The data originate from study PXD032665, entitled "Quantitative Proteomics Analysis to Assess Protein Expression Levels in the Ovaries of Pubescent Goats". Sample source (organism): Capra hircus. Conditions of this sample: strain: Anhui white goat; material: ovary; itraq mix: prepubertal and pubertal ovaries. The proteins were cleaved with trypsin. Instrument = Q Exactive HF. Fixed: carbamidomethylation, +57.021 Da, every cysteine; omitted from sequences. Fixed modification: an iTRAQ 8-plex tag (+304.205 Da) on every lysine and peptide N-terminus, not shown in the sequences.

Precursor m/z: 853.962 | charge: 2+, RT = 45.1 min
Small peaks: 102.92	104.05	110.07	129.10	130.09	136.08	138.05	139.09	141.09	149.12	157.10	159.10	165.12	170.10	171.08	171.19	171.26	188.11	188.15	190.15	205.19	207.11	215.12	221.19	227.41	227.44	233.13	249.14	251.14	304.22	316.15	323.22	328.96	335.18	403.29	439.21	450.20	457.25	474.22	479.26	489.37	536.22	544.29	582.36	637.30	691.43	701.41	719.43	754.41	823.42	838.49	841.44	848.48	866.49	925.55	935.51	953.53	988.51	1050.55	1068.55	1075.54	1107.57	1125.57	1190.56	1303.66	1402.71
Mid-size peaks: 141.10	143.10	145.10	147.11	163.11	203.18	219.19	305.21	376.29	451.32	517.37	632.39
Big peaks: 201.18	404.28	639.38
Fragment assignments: 404.28 -> b1, 639.38 -> y3, 632.39 -> b3, 305.21 -> whole tag, 451.32 -> y1, 517.37 -> b2, 376.29 -> a1, 754.41 -> y4, 719.43 -> b4, 841.44 -> y5, 1068.55 -> b7, 701.41 -> b4-H2O, 866.49 -> b5, 1075.54 -> y7, 489.37 -> a2, 1303.66 -> y9, 838.49 -> a5, 935.51 -> b6-H2O, 582.36 -> y2, 104.05 -> imm M, 848.48 -> b5-H2O, 1125.57 -> b8, 691.43 -> a4, 1050.55 -> b7-H2O, 1190.56 -> y8, 988.51 -> y6, 953.53 -> b6, 1107.57 -> b8-H2O, 823.42 -> y5-H2O
Candidate sequences:
1) VLDSFSN(deam)GMK (firm)
PTMs: deamidation on N7 | Chemical formula: C61[13C]14H123N17[15N]2O23S | Matched intensity: 47% | Bond coverage: 9 of 9 | Measured neutral mass: 1705.909 Da | Order not fixed by the main ion series: none